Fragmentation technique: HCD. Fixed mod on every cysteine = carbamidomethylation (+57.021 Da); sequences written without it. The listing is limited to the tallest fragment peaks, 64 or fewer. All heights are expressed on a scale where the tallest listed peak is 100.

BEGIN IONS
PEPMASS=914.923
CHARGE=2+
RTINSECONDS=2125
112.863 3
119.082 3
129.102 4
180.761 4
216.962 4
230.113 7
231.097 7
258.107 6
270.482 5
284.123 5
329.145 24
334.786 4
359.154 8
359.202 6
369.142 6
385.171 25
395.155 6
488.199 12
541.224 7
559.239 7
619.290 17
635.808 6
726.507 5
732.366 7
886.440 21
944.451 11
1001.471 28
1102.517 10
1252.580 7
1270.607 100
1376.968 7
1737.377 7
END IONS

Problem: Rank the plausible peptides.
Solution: {"TQQ(+0.98)EAPATGPDLPHPGPD": "90%", "TQ(+0.98)QEAPATGPDLPHPGPD": "10%"}
Localization is not certain.

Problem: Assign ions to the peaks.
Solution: 230.113 (b2); 231.097 (y2); 258.107 (internal QQ(+0.98)); 359.154 (b3); 385.171 (y4); 488.199 (b4); 541.224 (b5-H2O); 559.239 (b5); 619.290 (y6); 635.808 (y13++); 732.366 (y7); 944.451 (y9); 1001.471 (y10); 1102.517 (y11); 1252.580 (y13-H2O); 1270.607 (y13)

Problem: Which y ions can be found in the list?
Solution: y2, y4, y6, y7, y9, y10, y11 and y13.

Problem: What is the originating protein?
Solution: Sorting nexin-20 (SNX20, Q7Z614), residues 23 to 40.